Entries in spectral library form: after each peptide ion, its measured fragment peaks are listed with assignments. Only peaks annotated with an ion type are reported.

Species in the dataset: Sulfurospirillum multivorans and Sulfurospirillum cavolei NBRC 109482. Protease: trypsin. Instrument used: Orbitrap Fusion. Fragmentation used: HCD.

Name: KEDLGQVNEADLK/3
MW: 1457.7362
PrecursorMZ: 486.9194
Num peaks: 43
129.102 30 y1-H2O
130.086 11 y1-NH3
147.113 36 y1
186.088 13 internal GQ
201.124 7 internal DL-CO
214.119 7 internal VN
216.098 6 internal NE-CO
226.083 7 internal NE-H2O
229.119 5 internal DL
240.135 22 b2-H2O
242.187 9 y2-H2O
244.093 28 internal NE
258.145 10 b2
260.197 93 y2
272.143 6 b5 2+
298.104 11 internal EAD-H2O
315.130 6 internal NEA
316.114 8 internal EAD
327.167 7 b6-H2O 2+
343.162 5 internal VNE
355.162 10 b3-H2O
357.214 5 y3-H2O
373.172 25 b3
375.224 22 y3
414.199 10 internal DLGQ
430.158 25 internal NEAD
446.262 36 y4
468.246 7 b4-H2O
515.283 8 a5
525.268 11 b5-H2O
543.278 44 b5
557.294 11 y5-H2O
575.305 36 y5
643.343 6 a6
653.327 13 b6-H2O
654.310 36 b6-NH3
671.338 81 b6
672.321 20 y6-NH3
689.348 100 y6
753.379 6 b7-NH3
770.406 12 b7
771.391 6 y7-NH3
788.417 30 y7
Certainty: high

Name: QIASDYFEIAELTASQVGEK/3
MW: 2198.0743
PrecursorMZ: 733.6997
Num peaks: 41
102.055 10 imm. E
120.081 39 imm. F
129.102 19 y1-H2O
130.086 8 y1-NH3
136.076 32 imm. Y
147.113 17 y1
173.092 7 internal TA
185.129 9 internal IA
187.071 9 internal GE
197.129 22 internal LT-H2O
201.087 25 internal AE
214.155 16 a2
215.139 45 internal LT
225.123 7 b2-NH3
242.150 11 b2
243.134 44 internal EI
277.118 13 internal FE
296.160 11 b3-NH3
314.171 13 internal EIA
333.177 33 y3
432.245 25 y4
498.220 11 b5-NH3
560.305 11 y5
647.337 57 y6
660.299 10 b6-H2O
661.280 9 b6-NH3
678.310 19 b6
718.374 61 y7
807.368 7 b7-H2O
808.349 7 b7-NH3
819.422 100 y8
825.379 14 b7
914.495 7 y9-H2O
932.506 39 y9
936.411 24 b8-H2O
954.421 60 b8
1043.538 12 y10-H2O
1049.495 11 b9-H2O
1061.548 30 y10
1067.505 11 b9
1132.585 23 y11
Certainty: high

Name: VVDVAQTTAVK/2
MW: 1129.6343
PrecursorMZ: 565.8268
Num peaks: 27
129.102 3 y1-H2O
130.086 3 y1-NH3
147.113 6 y1
171.114 1 internal VA
171.150 100 a2
187.108 11 internal VD-CO
199.144 35 b2
200.103 2 internal AQ
215.103 9 internal VD
246.182 3 y2
256.130 1 internal TTA-H2O
274.140 1 internal TTA
286.140 3 internal DVA
314.172 32 b3
317.219 4 y3
373.209 1 internal TTAV
385.209 3 internal VDVA
385.245 4 a4
413.240 1 b4
414.199 1 internal DVAQ
418.267 5 y4
519.315 6 y5
630.347 1 y6-NH3
647.374 5 y6
718.412 12 y7
817.480 3 y8
932.508 8 y9
Certainty: high